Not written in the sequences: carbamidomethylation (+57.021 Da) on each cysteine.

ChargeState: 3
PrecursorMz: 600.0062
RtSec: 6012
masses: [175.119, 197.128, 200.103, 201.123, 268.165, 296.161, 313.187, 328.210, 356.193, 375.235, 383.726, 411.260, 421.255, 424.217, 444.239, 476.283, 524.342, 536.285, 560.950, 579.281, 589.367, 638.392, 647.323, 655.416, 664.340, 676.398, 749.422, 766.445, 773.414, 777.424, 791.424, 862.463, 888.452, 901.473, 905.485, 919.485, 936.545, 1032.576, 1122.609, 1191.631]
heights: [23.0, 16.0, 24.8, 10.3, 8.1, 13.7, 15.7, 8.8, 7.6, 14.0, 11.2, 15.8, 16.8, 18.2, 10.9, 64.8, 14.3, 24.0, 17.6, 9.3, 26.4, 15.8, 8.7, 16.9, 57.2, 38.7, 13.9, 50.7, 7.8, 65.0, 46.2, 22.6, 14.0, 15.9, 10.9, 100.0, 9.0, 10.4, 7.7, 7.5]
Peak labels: 175.119 y1; 201.123 SI internal; 356.193 LNQ internal; 375.235 y3; 411.260 b4; 476.283 y4; 524.342 b5; 589.367 y5; 638.392 b6; 676.398 y6; 749.422 b7-NH3; 766.445 b7; 773.414 y7-H2O; 791.424 y7; 862.463 y8; 901.473 y9-H2O; 919.485 y9; 936.545 b9; 1032.576 y10; 1122.609 b11; 1191.631 b12-H2O
Best candidate: LPSILNQLGADSLTSLR
Match confidence: 99%
Modified residues: none
Theoretical neutral mass: 1796.9996 Da
Protein: Transcription factor BTF3 (BTF3, P20290)
Protein positions: 147-163
Precursor neutral mass: 1796.997 Da

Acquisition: Sample: Homo sapiens. Sample details: strain: NB4; material: cells; medium: RPMI-1640; method: label-free nanoLC-MS/MS, Q Exactive, Top10 HCD. Fragment ions were generated by HCD.